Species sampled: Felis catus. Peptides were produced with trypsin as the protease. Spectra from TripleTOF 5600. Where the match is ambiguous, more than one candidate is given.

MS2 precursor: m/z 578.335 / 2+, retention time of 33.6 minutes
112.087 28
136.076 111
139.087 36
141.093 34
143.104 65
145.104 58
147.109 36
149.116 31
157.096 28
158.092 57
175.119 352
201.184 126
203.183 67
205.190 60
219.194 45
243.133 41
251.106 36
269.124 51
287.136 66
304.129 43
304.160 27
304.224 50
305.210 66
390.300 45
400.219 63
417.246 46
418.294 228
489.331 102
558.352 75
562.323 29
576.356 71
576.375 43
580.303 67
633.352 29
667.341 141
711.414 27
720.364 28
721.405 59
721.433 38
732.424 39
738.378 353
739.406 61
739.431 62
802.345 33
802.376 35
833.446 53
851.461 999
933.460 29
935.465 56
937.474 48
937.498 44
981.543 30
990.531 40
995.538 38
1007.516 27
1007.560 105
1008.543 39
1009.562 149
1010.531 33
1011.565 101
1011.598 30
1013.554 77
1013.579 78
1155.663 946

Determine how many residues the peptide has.
The peptide is 7 residues long.

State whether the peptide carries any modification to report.
Yes. Modification entry: an iTRAQ 8-plex tag on the N-terminus.

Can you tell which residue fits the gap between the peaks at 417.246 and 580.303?
It works out to 163.057, which fits tyrosine (Y) (residue mass 163.063).

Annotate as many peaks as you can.
175.119: y1; 304.160: y2; 417.246: y3; 580.303: y4; 667.341: y5; 738.378: y6; 418.294: b1; 489.331: b2; 576.375: b3; 739.431: b4; 981.543: b6; 158.092: y1-NH3; 287.136: y2-NH3; 400.219: y3-NH3; 720.364: y6-H2O; 558.352: b3-H2O; 721.405: b4-H2O; 390.300: a1; 1155.663: precursor; 112.087: imm(R-NH3); 136.076: imm(Y)

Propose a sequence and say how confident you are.
(+304.21)-LASYLER
Estimated probability: 0.95

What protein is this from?
IF rod domain-containing protein (KRT18, A0ABI8AM73), residues 91 to 97; it is shared, with other genes numbering 1.

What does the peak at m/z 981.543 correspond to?
That's b6 at m/z 981.543, in other words the first 6 residues (LASYLE), charge 1+.

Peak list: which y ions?
y1, y2, y3, y4, y5 and y6.